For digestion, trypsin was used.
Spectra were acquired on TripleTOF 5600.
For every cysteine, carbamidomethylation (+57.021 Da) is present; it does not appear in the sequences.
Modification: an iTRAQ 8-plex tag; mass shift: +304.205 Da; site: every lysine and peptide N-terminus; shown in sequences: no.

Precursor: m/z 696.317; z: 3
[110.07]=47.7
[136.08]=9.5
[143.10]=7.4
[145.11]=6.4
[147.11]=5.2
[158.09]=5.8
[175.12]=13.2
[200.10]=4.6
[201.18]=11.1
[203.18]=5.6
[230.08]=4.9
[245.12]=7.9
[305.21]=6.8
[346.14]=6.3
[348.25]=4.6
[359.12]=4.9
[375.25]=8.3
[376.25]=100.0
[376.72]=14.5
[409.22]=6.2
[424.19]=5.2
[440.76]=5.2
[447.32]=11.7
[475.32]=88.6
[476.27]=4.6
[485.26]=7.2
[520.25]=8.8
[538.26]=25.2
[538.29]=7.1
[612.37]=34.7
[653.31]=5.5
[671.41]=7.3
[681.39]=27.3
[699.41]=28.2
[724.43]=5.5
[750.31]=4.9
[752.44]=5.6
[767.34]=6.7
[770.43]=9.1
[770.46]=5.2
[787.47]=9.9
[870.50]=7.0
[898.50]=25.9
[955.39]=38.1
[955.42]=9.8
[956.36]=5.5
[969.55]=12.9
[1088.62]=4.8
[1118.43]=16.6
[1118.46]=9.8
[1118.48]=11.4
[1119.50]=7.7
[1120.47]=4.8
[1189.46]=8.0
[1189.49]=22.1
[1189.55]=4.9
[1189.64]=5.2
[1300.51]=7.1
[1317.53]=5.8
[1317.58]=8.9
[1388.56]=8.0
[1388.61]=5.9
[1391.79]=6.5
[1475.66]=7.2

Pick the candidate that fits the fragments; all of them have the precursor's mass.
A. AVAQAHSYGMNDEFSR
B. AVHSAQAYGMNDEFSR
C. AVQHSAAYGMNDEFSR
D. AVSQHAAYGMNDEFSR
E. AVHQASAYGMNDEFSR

Answer B: AVHSAQAYGMNDEFSR.

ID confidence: high, 99%
Fragment matches: 110.07 = imm(H), 136.08 = imm(Y), 158.09 = y1-NH3, 175.12 = y1, 200.10 = internal AQ, 230.08 = internal ND, 245.12 = y2-NH3, 305.21 = whole tag, 348.25 = a1, 359.12 = internal NDE, 376.25 = b1, 376.72 = b5-H2O 2+, 409.22 = y3, 424.19 = internal HSAQ, 440.76 = b6-H2O 2+, 447.32 = a2, 475.32 = b2, 476.27 = b7-H2O 2+, 485.26 = b7 2+, 520.25 = y4-H2O, 538.26 = y4, 612.37 = b3, 653.31 = y5, 671.41 = a4, 681.39 = b4-H2O, 699.41 = b4, 750.31 = y6-NH3, 752.44 = b5-H2O, 767.34 = y6, 770.43 = b5, 870.50 = a6, 898.50 = b6, 955.39 = y8, 969.55 = b7, 1118.46 = y9, 1189.49 = y10, 1189.64 = b9, 1300.51 = y11-NH3, 1317.53 = y11, 1388.61 = y12, 1475.66 = y13